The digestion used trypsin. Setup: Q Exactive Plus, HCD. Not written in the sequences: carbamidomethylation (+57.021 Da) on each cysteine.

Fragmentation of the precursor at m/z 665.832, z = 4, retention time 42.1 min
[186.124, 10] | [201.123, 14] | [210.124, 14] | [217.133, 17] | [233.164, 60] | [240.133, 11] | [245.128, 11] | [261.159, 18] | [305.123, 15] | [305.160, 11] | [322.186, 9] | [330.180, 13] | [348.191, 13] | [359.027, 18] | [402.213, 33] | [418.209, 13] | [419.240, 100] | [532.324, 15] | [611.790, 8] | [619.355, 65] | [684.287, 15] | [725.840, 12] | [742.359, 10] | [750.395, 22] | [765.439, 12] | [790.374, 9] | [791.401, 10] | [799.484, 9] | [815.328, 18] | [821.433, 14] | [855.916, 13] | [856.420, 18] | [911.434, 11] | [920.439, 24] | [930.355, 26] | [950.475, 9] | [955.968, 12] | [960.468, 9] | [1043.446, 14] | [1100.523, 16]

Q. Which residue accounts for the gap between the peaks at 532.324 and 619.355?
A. The step is 87.031; serine (S) has residue mass 87.032 and matches it.

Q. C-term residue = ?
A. That is arginine (R).

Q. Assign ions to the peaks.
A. 322.19 y2 +FR, 419.24 y3 +P, 210.12 y3^2, 532.32 y4 +I, 619.36 y5 +S, 750.40 y6 +M, 821.43 y7 +A, 950.48 y8 +E, 1100.52 y19^2, 261.16 b2 +LF, 348.19 b3 +S, 791.40 b14^2, 855.92 b15^2 +E, 920.44 b16^2 +E, 955.97 b17^2 +A, 305.16 y2-NH3, 402.21 y3-NH3, 330.18 b3-H2O, 911.43 b16-H2O^2, 233.16 a2, 201.12 int SI, 217.13 int PF-CO, 245.13 int PF, 856.42 b15^2 iso1

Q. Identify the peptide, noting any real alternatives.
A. {"LFSISGHVNRPCNVEEAMSIPFR": 0.99}